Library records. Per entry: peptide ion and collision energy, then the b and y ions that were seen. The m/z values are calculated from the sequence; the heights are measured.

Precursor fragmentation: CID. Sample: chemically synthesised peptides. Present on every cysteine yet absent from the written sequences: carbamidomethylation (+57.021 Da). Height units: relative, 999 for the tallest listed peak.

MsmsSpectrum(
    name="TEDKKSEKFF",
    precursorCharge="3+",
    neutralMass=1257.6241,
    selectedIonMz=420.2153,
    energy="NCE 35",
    mass_to_charge=[166.086,221.128,231.098,237.613,301.661,313.155,329.166,345.177,346.124,393.213,409.698,441.250,457.261,474.219,514.774,547.280,570.292,579.295,602.314,657.324,785.419],
    RelativeIntensity=[187,21,229,21,83,83,83,104,354,125,42,62,708,125,999,375,270,291,62,125,42],
    label=["y1+","y3++","b2+","b4++","b5++","y2+","y5++","b6++","b3+","y6++","b7++","y3+","y7++","b4+","y8++","b9++","y4+","y9++","b5+","y5+","y6+"]
)

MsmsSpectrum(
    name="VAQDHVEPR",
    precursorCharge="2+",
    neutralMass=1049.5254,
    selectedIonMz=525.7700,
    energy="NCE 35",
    mass_to_charge=[171.113,175.119,272.172,276.132,299.171,319.174,325.666,376.688,390.188,401.214,414.198,438.714,440.717,476.236,500.283,551.257,637.342,650.326,752.369,779.368,876.421,880.427],
    RelativeIntensity=[45,136,840,45,91,227,114,91,68,522,159,182,340,681,522,182,500,522,500,999,45,159],
    label=["b2+","y1+","y2+","b5++","b3+","y5++","b6++","y6++","b7++","y3+","b4+","b8++","y7++","y8++","y4+","b5+","y5+","b6+","y6+","b7+","b8+","y7+"]
)

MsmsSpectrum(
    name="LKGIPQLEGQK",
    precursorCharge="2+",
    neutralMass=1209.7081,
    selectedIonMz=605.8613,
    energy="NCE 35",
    mass_to_charge=[242.186,299.208,332.193,412.292,461.235,549.319,574.320,637.403,750.487,799.431,879.530,912.515,969.536,1064.610],
    RelativeIntensity=[60,70,40,160,20,100,40,10,10,999,40,20,380,20],
    label=["b2+","b3+","y3+","b4+","y4+","y10++","y5+","b6+","b7+","y7+","b8+","y8+","y9+","b10+"]
)

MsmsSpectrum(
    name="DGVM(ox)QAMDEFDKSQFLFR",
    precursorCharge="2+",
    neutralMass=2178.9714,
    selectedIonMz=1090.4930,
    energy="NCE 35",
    mass_to_charge=[582.340,618.255,710.398,749.296,797.430,864.323,873.361,881.417,925.525,954.935,993.365,1004.469,1032.979,1040.552,1140.434,1187.621,1255.461,1316.663,1383.556,1431.690,1562.731,1598.646,1633.768],
    RelativeIntensity=[86,57,86,29,171,57,57,57,457,999,57,57,742,171,29,114,86,342,29,143,171,57,86],
    label=["y4+","b6+","y5+","b7+","y6+","b8+","b15++","y14++","y7+","y15++","b9+","y16++","y17++","y8+","b10+","y9+","b11+","y10+","b12+","y11+","y12+","b14+","y13+"]
)

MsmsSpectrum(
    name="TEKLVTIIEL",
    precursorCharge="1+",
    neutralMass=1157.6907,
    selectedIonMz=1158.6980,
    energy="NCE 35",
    mass_to_charge=[472.277,571.345,672.393,785.477,800.513,898.561,928.608,1027.603],
    RelativeIntensity=[50,190,100,749,30,999,90,919],
    label=["b4+","b5+","b6+","b7+","y7+","b8+","y8+","b9+"]
)

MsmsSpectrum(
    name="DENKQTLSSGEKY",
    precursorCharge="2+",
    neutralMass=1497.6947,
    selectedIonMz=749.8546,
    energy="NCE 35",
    mass_to_charge=[245.077,310.176,359.120,439.219,487.215,496.240,570.798,583.272,595.270,615.273,627.820,659.318,670.304,692.341,716.321,783.388,829.405,884.436,916.437,1003.469,1012.495,1060.491,1140.589,1189.533,1254.632,1317.628],
    RelativeIntensity=[80,180,70,30,90,130,100,330,20,280,999,100,759,759,150,320,370,709,150,80,639,50,150,460,60,30],
    label=["b2+","y2+","b3+","y3+","b4+","y4+","y10++","y5+","b11++","b5+","y11++","b12++","y6+","y12++","b6+","y7+","b7+","y8+","b8+","b9+","y9+","b10+","y10+","b11+","y11+","b12+"]
)

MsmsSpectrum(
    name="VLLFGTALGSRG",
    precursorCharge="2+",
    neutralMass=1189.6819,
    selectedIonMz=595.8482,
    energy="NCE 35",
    mass_to_charge=[213.160,232.140,319.172,326.244,376.194,433.230,473.312,489.278,530.334,546.314,558.332,560.315,631.381,661.363,702.419,718.384,815.503,865.453,872.524,959.556,978.537],
    RelativeIntensity=[310,60,180,340,839,20,220,979,100,30,999,260,80,190,220,789,390,689,100,40,420],
    label=["b2+","y2+","y3+","b3+","y4+","y9++","b4+","y5+","b5+","y11++","b11++","y6+","b6+","y7+","b7+","y8+","b8+","y9+","b9+","b10+","y10+"]
)

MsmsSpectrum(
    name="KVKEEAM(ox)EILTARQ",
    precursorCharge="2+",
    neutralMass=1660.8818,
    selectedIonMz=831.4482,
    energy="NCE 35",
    mass_to_charge=[303.178,356.266,374.215,475.262,485.308,524.776,588.346,589.298,594.321,614.351,644.844,653.819,680.363,685.388,701.430,717.867,758.414,767.401,961.466,977.508,1048.546,1074.550,1177.588,1187.634,1288.682,1306.631,1359.719,1434.726,1515.820,1533.794],
    RelativeIntensity=[90,70,110,350,50,20,400,70,20,110,60,20,30,450,310,999,879,749,90,150,260,200,300,220,160,320,70,60,20,20],
    label=["y2+","b3+","y3+","y4+","b4+","y9++","y5+","y10++","b10++","b5+","b11++","y11++","b12++","b6+","y6+","y12++","b13++","y13++","b8+","y8+","y9+","b9+","y10+","b10+","b11+","y11+","b12+","y12+","b13+","y13+"]
)

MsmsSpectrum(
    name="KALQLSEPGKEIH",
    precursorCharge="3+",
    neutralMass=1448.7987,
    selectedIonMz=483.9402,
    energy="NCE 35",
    mass_to_charge=[156.077,157.115,200.139,221.145,269.161,277.687,292.164,313.223,321.203,340.690,385.724,398.203,405.211,434.250,441.282,448.727,462.761,505.269,526.298,526.809,554.366,569.299,583.320,591.330,625.841,641.398,647.872,661.359,680.373,770.441,809.415,896.447,1009.531],
    RelativeIntensity=[300,30,20,10,80,10,10,80,20,999,40,330,40,40,80,90,569,80,70,50,120,100,160,140,509,90,320,659,460,260,30,50,20],
    label=["y1+","b3++","b2+","b4++","y2+","b5++","y5++","b3+","b6++","y6++","b7++","y3+","y7++","b8++","b4+","y8++","b9++","y9++","y4+","b10++","b5+","y10++","y5+","b11++","y11++","b6+","b12++","y12++","y6+","b7+","y7+","y8+","y9+"]
)

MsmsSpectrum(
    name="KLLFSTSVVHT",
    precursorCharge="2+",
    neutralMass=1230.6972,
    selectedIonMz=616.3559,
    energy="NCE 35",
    mass_to_charge=[242.186,257.124,271.650,345.713,355.270,356.193,365.690,389.229,438.763,439.224,455.261,488.297,495.766,502.339,542.293,552.308,556.827,589.371,643.341,690.419,730.373,777.451,876.519,877.441,975.587,990.525,1103.609],
    RelativeIntensity=[135,211,19,38,135,96,38,38,38,58,96,192,96,288,211,192,999,288,192,192,365,115,173,384,749,403,288],
    label=["b2+","y2+","y5++","b6++","b3+","y3+","y7++","b7++","b8++","y8++","y4+","b9++","y9++","b4+","y5+","y10++","b10++","b5+","y6+","b6+","y7+","b7+","b8+","y8+","b9+","y9+","y10+"]
)

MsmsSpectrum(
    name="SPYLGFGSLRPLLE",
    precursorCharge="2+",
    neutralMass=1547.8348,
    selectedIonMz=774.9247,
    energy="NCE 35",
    mass_to_charge=[261.145,348.155,374.229,461.239,471.281,516.298,518.261,539.788,544.809,588.314,601.351,627.382,644.856,665.329,682.882,701.398,722.351,731.409,740.466,809.383,827.499,884.520,922.467,1031.588,1078.568,1088.610,1201.694,1288.705,1364.757,1401.789],
    RelativeIntensity=[90,190,40,160,480,20,110,50,20,10,50,350,220,220,150,889,80,130,210,60,190,569,140,310,999,869,230,90,40,10],
    label=["y2+","b3+","y3+","b4+","y4+","y9++","b5+","b10++","y10++","b11++","y11++","y5+","b12++","b6+","y12++","b13++","b7+","y13++","y6+","b8+","y7+","y8+","b9+","y9+","b10+","y10+","y11+","b12+","y12+","b13+"]
)